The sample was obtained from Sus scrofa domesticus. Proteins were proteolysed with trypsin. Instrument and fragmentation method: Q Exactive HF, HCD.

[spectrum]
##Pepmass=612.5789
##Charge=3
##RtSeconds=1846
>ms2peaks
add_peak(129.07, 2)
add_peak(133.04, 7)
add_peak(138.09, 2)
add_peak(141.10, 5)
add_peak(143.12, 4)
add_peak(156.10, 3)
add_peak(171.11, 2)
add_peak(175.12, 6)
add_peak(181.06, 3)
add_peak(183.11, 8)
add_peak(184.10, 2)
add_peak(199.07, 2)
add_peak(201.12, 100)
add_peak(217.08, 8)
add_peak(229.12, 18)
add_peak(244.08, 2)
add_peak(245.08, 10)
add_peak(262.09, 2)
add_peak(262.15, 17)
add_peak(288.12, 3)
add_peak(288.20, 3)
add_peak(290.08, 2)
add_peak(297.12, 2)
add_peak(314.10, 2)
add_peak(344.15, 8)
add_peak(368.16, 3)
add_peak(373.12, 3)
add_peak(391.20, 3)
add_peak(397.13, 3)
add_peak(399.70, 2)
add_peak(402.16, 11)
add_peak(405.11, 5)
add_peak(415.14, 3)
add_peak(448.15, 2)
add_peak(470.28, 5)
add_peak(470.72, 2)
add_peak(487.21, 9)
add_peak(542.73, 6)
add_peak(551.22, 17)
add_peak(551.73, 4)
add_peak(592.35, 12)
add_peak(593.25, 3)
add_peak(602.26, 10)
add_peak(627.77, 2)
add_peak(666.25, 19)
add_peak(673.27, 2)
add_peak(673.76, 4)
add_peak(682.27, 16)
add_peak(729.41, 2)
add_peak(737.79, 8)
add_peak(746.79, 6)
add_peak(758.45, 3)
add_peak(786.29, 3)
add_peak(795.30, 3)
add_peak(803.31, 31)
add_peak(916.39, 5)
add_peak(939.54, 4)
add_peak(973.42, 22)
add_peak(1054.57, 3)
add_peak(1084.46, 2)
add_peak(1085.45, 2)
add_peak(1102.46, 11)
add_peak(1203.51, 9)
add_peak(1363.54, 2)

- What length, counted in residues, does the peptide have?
  Number of residues: 15.

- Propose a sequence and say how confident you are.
  DLDEC[Carbamidomethyl]TEGLHDC[Carbamidomethyl]ESR, probability 0.99

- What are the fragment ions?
  133.04 immonium C(cam)
175.12 y1
199.07 internal ES-H2O
201.12 a2
217.08 internal ES
229.12 b2
244.08 internal C[Carbamidomethyl]T-H2O
245.08 internal DE
262.09 internal C[Carbamidomethyl]T
262.15 y2
288.12 internal TEG
290.08 internal EC[Carbamidomethyl]
344.15 b3
391.20 y3
402.16 y6²⁺
405.11 internal DEC[Carbamidomethyl]
448.15 internal C[Carbamidomethyl]TEG
487.21 y8²⁺
542.73 y9-H2O²⁺
551.22 y4
551.73 y9²⁺
593.25 y10-H2O²⁺
602.26 y10²⁺
666.25 y5
673.27 y11-H2O²⁺
673.76 y11-NH3²⁺
682.27 y11²⁺
737.79 y12-H2O²⁺
746.79 y12²⁺
795.30 y13-H2O²⁺
803.31 y6
916.39 y7
973.42 y8
1102.46 y9
1203.51 y10
1363.54 y11
Likely interfering peptide: AVDPLHPPGPPK, charge 2, m/z 612.84; its peaks: b2 171.11, y6 592.35, y7 729.41, y9 939.54, y10 1054.57